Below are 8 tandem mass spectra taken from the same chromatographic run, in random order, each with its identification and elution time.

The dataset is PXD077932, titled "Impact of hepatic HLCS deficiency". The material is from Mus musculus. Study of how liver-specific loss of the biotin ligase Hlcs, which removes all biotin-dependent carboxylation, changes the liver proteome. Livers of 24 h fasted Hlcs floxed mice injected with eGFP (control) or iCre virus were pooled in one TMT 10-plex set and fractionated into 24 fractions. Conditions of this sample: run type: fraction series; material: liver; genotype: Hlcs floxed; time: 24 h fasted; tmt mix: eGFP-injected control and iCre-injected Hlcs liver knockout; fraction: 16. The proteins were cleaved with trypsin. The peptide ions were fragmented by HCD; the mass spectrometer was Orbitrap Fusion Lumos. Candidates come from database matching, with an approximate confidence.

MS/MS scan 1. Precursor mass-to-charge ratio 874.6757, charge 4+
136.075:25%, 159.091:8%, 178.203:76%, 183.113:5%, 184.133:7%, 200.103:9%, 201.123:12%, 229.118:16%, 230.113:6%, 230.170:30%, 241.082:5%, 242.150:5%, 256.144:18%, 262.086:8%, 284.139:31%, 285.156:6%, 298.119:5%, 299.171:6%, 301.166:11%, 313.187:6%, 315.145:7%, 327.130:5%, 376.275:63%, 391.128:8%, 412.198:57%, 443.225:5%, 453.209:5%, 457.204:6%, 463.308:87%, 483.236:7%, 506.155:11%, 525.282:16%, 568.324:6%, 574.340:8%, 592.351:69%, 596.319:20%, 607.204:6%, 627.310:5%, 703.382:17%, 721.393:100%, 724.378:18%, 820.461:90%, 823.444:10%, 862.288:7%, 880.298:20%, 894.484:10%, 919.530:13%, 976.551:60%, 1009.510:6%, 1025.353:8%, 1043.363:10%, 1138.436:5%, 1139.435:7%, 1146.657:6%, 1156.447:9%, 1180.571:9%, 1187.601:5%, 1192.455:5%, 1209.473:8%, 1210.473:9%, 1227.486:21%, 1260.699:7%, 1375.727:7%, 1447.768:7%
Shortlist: {"M[Oxidation]NEDTGTDYLAPWQLAQVADGGGIGVVEESK[TMT6plex]": "99%"}
Peak labels:
y1 +K[TMT6plex]	376.275
y2 +S	463.308
y3 +E	592.351
y4 +E	721.393
y5 +V	820.461
y6 +V	919.530
y7 +G	976.551
y9 +GI	1146.657
y11 +GG	1260.699
y12 +D	1375.727
b2 +M[Oxidation]N	262.086
b3 +E	391.128
b4 +D	506.155
b5 +T	607.204
b8 +GTD	880.298
b9 +Y	1043.363
b10 +L	1156.447
b11 +A	1227.486
y3-H2O	574.340
y4-H2O	703.382
b3-CH4SO	327.130
b8-H2O	862.288
b9-H2O	1025.353
b10-H2O	1138.436
b11-H2O	1209.473
internal AQ	200.103
internal VE-CO	201.123
internal VE	229.118
internal QL	242.150
internal PW-CO	256.144
internal PW	284.139
internal GGGI	285.156
internal AQV	299.171
internal QLA	313.187
internal WQ	315.145
internal PWQ	412.198
internal APWQ	483.236
internal PWQL	525.282
internal PWQLA	596.319
internal PWQLAQ	724.378
imm. Y	136.075
imm. W	159.091
intact tag	230.170
b10-H2O isotope	1139.435
b11-H2O isotope	1210.473
Elution time: 72.6 minutes

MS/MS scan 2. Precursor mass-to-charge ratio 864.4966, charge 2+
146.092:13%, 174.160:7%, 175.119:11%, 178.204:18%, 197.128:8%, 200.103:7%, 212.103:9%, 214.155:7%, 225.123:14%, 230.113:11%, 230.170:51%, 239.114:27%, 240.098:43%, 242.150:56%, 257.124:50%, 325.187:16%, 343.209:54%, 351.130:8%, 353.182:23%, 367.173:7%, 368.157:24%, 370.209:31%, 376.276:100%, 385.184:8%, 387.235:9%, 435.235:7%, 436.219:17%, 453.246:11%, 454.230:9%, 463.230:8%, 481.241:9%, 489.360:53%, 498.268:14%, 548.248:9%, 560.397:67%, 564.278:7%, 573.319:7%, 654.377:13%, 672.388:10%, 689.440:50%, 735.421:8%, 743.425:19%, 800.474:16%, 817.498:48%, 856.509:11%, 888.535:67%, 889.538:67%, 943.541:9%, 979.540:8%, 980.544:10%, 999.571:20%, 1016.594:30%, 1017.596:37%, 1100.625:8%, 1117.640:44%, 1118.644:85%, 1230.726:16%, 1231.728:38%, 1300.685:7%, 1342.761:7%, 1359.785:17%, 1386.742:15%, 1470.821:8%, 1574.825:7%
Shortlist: {"LQQQLTQAQEALK[TMT6plex]": "99%"}
Peak labels:
y1 +K[TMT6plex]	376.276
y2 +L	489.360
y3 +A	560.397
y4 +E	689.440
y5 +Q	817.498
y6 +A	888.535
y7 +Q	1016.594
y8 +T	1117.640
y9 +L	1230.726
b2 +LQ	242.150
b3 +Q	370.209
b4 +Q	498.268
y5-NH3	800.474
y7-NH3	999.571
y8-NH3	1100.625
b2-NH3	225.123
b3-NH3	353.182
b4-NH3	481.241
a2	214.155
internal QA	200.103
internal TQ-H2O	212.103
internal TQ	230.113
internal QQ	257.124
internal QQQ	385.184
intact tag	230.170
y6 isotope	889.538
y7 isotope	1017.596
Elution time: 46.4 minutes

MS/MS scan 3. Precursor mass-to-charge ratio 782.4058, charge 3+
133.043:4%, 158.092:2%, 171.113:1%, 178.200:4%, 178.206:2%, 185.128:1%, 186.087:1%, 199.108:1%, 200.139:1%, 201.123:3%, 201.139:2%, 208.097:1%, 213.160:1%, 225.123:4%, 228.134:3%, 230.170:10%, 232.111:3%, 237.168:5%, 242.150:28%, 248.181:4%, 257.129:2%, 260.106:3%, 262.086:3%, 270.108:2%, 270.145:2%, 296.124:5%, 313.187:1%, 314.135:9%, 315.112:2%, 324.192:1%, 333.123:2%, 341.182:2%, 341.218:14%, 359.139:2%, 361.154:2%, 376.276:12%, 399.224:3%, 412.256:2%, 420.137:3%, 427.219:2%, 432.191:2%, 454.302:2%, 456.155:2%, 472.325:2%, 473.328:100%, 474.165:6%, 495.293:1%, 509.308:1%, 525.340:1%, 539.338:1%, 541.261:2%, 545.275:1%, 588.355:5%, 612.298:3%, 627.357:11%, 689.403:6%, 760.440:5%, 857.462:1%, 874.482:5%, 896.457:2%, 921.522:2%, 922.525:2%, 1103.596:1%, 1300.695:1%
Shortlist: {"IQVIATC[Carbamidomethyl]VC[Carbamidomethyl]PTDINATDPK[TMT6plex]": "99%"}
Peak labels:
y1 +K[TMT6plex]	376.276
y2 +P	473.328
y2++	237.168
y3 +D	588.355
y4 +T	689.403
y5 +A	760.440
y6 +N	874.482
y10	1300.695
b2 +IQ	242.150
b3 +V	341.218
b4 +I	454.302
b5 +A	525.340
y6-NH3	857.462
b2-NH3	225.123
b3-NH3	324.192
internal NA-CO	158.092
internal PT-CO	171.113
internal IA	185.128
internal NA	186.087
internal PT	199.108
internal QV-CO	200.139
internal VI	213.160
internal QV	228.134
internal C[Carbamidomethyl]V-CO	232.111
internal C[Carbamidomethyl]V	260.106
internal TC[Carbamidomethyl]	262.086
internal PTD-H2O	296.124
internal PTD	314.135
internal ATC[Carbamidomethyl]-H2O	315.112
internal ATC[Carbamidomethyl]	333.123
internal C[Carbamidomethyl]PT	359.139
internal TC[Carbamidomethyl]V	361.154
internal QVIA	412.256
internal C[Carbamidomethyl]VC[Carbamidomethyl]	420.137
internal PTDI	427.219
internal ATC[Carbamidomethyl]V	432.191
internal C[Carbamidomethyl]PTD	474.165
internal PTDIN	541.261
internal PTDINA	612.298
imm. C(cam)	133.043
intact tag	230.170
Elution time: 56.9 minutes

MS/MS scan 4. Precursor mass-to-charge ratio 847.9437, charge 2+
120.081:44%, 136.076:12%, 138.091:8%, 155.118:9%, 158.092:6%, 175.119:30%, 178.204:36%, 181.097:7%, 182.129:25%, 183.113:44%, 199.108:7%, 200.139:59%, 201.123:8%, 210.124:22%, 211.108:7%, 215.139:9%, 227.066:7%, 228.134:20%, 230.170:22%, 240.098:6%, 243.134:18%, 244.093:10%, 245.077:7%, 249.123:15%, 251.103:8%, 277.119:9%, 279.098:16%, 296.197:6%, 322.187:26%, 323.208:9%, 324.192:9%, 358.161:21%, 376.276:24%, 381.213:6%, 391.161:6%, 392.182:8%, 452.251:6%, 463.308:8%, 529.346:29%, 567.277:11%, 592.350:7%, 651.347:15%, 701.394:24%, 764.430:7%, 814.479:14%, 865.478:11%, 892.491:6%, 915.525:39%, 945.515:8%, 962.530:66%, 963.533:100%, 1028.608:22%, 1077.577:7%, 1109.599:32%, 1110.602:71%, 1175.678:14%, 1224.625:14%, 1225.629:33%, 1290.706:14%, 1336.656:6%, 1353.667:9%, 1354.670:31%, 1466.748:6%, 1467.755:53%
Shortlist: {"FEQDFLTIGDLQLR": "99%"}
Peak labels:
y1 +R	175.119
y4 +LQL	529.346
y6 +GD	701.394
y7 +I	814.479
y8 +T	915.525
y9 +L	1028.608
y10 +F	1175.678
y11 +D	1290.706
b2 +FE	277.119
y1-NH3	158.092
a2	249.123
internal QDF	391.161
imm. F	120.081
Elution time: 70.5 minutes

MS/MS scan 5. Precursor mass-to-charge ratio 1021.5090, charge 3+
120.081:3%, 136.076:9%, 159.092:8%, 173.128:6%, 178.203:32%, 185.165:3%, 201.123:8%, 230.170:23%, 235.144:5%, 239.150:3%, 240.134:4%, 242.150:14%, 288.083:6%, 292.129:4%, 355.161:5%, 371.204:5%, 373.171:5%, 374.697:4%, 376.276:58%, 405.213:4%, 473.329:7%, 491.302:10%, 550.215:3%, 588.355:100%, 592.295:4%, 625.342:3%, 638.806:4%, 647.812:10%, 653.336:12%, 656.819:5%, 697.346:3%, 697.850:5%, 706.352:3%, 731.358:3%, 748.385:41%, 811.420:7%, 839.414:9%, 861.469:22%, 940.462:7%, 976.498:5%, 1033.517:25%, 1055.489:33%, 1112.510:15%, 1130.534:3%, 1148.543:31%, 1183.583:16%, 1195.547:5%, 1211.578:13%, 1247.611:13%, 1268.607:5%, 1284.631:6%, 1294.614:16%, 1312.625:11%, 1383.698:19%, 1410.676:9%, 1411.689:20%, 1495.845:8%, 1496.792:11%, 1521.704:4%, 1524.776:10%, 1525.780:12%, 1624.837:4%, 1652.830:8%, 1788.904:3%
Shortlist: {"VRDGPQWTDGVTVLQYVDGDLC[Carbamidomethyl]PDK[TMT6plex]": "99%"}
Peak labels:
y1 +K[TMT6plex]	376.276
y2 +D	491.302
y3 +P	588.355
y4 +C[Carbamidomethyl]	748.385
y4++	374.697
y5 +L	861.469
y6 +D	976.498
y7 +G	1033.517
y8 +D	1148.543
y9 +V	1247.611
y10 +Y	1410.676
b3 +VRD	371.204
b6 +GPQ	653.336
b7 +W	839.414
b8 +T	940.462
b9 +D	1055.489
b10 +G	1112.510
b11 +V	1211.578
b12 +T	1312.625
b12++	656.819
b13 +V	1411.689
b13++	706.352
b14 +L	1524.776
b15 +Q	1652.830
y4-NH3	731.358
y8-H2O	1130.534
y11-NH3	1521.704
b2-NH3	239.150
b2-NH3++	120.081
b12-H2O	1294.614
b12-H2O++	647.812
b13-H2O++	697.346
a6	625.342
a7	811.420
a11	1183.583
a12	1284.631
a13	1383.698
a14	1496.792
a15	1624.837
internal VT-CO	173.128
internal VT	201.123
internal LQ	242.150
internal DGD	288.083
internal QY	292.129
internal TDGV	373.171
internal LQY	405.213
imm. Y	136.076
imm. W	159.092
intact tag	230.170
b13-H2O++ isotope	697.850
b14 isotope	1525.780
Elution time: 70.6 minutes

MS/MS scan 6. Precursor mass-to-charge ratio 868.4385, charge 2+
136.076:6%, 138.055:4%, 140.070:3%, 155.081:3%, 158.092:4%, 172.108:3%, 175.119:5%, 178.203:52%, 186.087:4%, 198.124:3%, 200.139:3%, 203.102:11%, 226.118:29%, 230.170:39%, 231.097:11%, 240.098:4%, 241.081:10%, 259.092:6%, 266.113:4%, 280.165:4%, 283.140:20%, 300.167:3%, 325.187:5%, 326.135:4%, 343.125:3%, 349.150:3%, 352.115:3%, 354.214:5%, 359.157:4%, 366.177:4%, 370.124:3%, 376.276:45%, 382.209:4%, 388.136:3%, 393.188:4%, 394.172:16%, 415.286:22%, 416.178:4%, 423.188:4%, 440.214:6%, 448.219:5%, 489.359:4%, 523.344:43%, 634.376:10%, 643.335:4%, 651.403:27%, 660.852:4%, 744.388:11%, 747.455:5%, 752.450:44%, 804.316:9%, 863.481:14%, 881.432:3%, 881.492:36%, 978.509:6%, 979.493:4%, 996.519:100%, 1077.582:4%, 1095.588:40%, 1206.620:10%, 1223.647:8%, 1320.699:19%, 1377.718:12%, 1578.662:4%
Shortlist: {"TEQGPQVDETQFK[TMT6plex]": "99%"}
Peak labels:
y1 +K[TMT6plex]	376.276
y2 +F	523.344
y3 +Q	651.403
y4 +T	752.450
y5 +E	881.492
y6 +D	996.519
y7 +V	1095.588
y8 +Q	1223.647
y9 +P	1320.699
y9++	660.852
y10 +G	1377.718
b2 +TE	231.097
b3 +Q	359.157
b4 +G	416.178
y3-NH3	634.376
y5-H2O	863.481
y6-H2O	978.509
y6-NH3	979.493
y7-H2O	1077.582
y8-NH3	1206.620
y11-H2O++	744.388
a2	203.102
internal GP	155.081
internal QG-CO	158.092
internal QG	186.087
internal PQ-CO	198.124
internal PQ	226.118
internal QGP	283.140
internal PQV	325.187
internal GPQV	382.209
internal PQVD	440.214
intact tag	230.170
Elution time: 41.5 minutes

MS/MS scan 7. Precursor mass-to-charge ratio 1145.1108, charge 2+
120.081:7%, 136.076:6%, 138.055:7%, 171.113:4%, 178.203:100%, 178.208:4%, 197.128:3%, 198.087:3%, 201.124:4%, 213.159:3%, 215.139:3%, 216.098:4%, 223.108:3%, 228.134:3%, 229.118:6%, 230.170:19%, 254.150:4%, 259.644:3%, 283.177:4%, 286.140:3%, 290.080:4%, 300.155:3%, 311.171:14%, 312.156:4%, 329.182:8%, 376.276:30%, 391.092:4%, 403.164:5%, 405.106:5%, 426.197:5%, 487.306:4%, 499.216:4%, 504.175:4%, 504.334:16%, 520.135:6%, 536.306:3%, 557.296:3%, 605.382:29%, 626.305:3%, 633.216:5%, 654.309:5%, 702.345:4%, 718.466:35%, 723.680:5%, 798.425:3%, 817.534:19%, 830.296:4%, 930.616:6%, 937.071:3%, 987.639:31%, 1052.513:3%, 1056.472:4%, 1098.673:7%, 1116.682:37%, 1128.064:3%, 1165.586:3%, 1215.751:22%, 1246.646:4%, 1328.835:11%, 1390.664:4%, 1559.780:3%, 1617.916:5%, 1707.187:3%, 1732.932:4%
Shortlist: {"LGGTIDDC[Carbamidomethyl]ELVEGLVLTQK[TMT6plex]": "99%"}
Peak labels:
y1 +K[TMT6plex]	376.276
y2 +Q	504.334
y3 +T	605.382
y4 +L	718.466
y5 +V	817.534
y6 +L	930.616
y7 +G	987.639
y8 +E	1116.682
y9 +V	1215.751
y10 +L	1328.835
y12 +C[Carbamidomethyl]E	1617.916
y13 +D	1732.932
b2 +LG	171.113
b3 +G	228.134
b4 +T	329.182
b6 +ID	557.296
y2-NH3	487.306
y8-H2O	1098.673
b4-H2O	311.171
b7-H2O	654.309
b10-H2O	1056.472
internal TI-H2O	197.128
internal GGT-H2O	198.087
internal ID-CO	201.124
internal LV	213.159
internal TI	215.139
internal GGT	216.098
internal ID	229.118
internal VEG	286.140
internal C[Carbamidomethyl]E	290.080
internal EGL	300.155
internal DDC[Carbamidomethyl]	391.092
internal C[Carbamidomethyl]EL	403.164
internal DC[Carbamidomethyl]E	405.106
internal IDDC[Carbamidomethyl]	504.175
internal DDC[Carbamidomethyl]E	520.135
intact tag	230.170
Elution time: 70.2 minutes

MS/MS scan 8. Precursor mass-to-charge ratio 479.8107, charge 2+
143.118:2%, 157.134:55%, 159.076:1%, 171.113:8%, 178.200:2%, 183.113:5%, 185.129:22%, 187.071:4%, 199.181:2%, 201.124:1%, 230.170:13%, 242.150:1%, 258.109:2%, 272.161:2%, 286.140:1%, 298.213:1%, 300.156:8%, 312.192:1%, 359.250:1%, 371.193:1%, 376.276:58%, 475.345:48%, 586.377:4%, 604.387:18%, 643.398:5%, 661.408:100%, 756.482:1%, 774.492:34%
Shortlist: {"AILGEVK[TMT6plex]": "99%"}
Peak labels:
y1 +K[TMT6plex]	376.276
y2 +V	475.345
y3 +E	604.387
y4 +G	661.408
y5 +L	774.492
b2 +AI	185.129
b3 +L	298.213
y1-NH3	359.250
y3-H2O	586.377
y4-H2O	643.398
y5-H2O	756.482
a2	157.134
internal LG-CO	143.118
internal GE-CO	159.076
internal LG	171.113
internal GE	187.071
internal GEV	286.140
internal LGE	300.156
intact tag	230.170
Elution time: 41.1 minutes